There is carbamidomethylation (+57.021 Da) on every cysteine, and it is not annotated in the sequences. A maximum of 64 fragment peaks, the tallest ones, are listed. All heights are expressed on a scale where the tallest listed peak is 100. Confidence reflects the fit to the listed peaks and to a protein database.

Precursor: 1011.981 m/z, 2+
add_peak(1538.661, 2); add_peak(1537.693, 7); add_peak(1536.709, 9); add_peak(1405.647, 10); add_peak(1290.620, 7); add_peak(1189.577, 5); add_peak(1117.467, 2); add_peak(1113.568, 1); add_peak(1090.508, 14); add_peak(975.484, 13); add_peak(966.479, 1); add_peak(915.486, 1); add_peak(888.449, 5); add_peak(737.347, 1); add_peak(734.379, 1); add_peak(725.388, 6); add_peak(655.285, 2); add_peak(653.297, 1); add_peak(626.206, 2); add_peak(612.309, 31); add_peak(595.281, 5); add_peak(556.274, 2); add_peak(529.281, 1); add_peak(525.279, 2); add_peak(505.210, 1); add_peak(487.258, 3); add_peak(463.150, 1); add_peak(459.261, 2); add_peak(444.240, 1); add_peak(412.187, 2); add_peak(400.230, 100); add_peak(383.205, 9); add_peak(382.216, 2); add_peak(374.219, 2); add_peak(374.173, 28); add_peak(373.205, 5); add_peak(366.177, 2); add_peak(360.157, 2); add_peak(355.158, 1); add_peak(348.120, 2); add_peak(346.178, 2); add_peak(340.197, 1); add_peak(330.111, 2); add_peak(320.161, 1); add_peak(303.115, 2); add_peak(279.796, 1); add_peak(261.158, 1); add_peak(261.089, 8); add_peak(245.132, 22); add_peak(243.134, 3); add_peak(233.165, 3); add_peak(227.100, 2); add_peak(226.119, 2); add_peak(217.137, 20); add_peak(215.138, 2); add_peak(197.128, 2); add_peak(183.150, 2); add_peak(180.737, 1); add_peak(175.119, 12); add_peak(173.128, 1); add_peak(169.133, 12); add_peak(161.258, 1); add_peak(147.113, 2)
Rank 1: IMELMDTVDSYIPDPQR (confidence 99%)
Calculated monoisotopic mass: 2021.9438 Da | Explained intensity: 84% | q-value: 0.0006 | Measured neutral mass: 2021.947 Da
Fragment annotation: 400.23: y3+, 612.31: y5+, 374.17: b3+, 245.13: b2+, 217.14: a2+, 1090.51: y9+, 975.48: y8+, 175.12: y1+, 1405.65: y12+, 1536.71: y13+, 383.21: y3-NH3+, 261.09: internal-ME, 1290.62: y11+, 1537.69: y13+ isotope, 725.39: y6+, 1189.58: y10+, 888.45: y7+, 595.28: y10++, 243.13: internal-EL, 487.26: b4+, 459.26: a4+, 215.14: internal-EL-CO, 330.11: internal-MDT-H2O, 348.12: internal-MDT, 226.12: internal-PQ, 360.16: internal-LMD, 382.22: y3-H2O+, 1117.47: b10-H2O+, 346.18: a3+, 505.21: internal-MELM

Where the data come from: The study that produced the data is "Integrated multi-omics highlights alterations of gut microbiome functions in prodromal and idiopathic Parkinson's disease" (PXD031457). Digestion protease: trypsin. Instrument = Q Exactive HF.